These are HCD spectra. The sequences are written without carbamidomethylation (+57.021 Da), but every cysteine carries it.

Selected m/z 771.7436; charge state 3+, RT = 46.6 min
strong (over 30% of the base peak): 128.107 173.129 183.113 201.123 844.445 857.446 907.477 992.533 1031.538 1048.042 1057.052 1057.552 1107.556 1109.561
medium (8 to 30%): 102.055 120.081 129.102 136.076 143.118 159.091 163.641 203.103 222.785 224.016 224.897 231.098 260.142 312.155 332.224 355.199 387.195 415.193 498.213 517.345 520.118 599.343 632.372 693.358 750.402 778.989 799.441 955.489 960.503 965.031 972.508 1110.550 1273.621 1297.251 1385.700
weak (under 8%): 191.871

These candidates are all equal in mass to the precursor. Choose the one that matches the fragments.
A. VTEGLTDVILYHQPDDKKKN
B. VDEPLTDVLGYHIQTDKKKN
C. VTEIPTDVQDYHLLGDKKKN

The answer is A, VTEGLTDVILYHQPDDKKKN. The matched b and y ions number 13 for A, 3 for B and 6 for C.

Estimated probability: 0.99
Fragment assignments: [(102.055, "imm E"), (136.076, "imm Y"), (173.129, "a2"), (183.113, "b2-H2O"), (201.123, "b2"), (203.103, "internal-TE-CO"), (231.098, "internal-TE"), (312.155, "b3-H2O"), (517.345, "y4"), (632.372, "y5"), (693.358, "y11(2+)"), (799.441, "y13(2+)"), (844.445, "y7"), (907.477, "y15(2+)"), (955.489, "y8-NH3"), (972.508, "y8"), (992.533, "y17(2+)"), (1048.042, "y18-H2O(2+)"), (1057.052, "y18(2+)"), (1057.552, "y18(2+) M+1"), (1107.556, "y19(2+)"), (1109.561, "y9"), (1385.700, "y11")]